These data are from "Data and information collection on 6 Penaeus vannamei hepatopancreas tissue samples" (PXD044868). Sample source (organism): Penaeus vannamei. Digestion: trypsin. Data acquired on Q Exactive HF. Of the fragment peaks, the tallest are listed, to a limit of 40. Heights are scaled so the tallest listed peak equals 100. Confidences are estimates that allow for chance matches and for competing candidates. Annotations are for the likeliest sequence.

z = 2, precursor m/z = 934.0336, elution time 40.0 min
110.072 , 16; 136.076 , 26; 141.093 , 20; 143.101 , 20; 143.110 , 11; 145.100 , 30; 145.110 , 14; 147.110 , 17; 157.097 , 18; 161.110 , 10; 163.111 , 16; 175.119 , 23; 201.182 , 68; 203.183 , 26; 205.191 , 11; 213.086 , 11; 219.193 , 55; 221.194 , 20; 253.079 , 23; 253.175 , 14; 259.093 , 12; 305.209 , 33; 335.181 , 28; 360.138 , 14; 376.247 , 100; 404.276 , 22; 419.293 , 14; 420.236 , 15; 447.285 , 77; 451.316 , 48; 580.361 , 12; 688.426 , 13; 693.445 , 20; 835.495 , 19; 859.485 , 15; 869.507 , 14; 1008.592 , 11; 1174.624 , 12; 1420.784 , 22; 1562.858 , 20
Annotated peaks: 376.247 (b1+); 447.285 (b2+); 451.316 (y1+); 1420.784 (y10+); 693.445 (y3+); 859.485 (b6+); 419.293 (a2+); 1174.624 (b9+); 580.361 (y2+); 1008.592 (y6+)
Match: (+304.21)-AAPVTDLSDLEK(+304.21) - confident, 99%
PTMs: an iTRAQ 8-plex tag on the N-terminus and an iTRAQ 8-plex tag on K12
Chemical formula: C68[13C]14H139N19[15N]2O27
Theoretical neutral mass: 1866.0560 Da
Intensity explained: 34%
Protein's organism: Penaeus vannamei
Measured neutral mass: 1866.053 Da
Specificity: one end was not made by the enzyme
Stretches of unproven order: P3-D6, L7-D9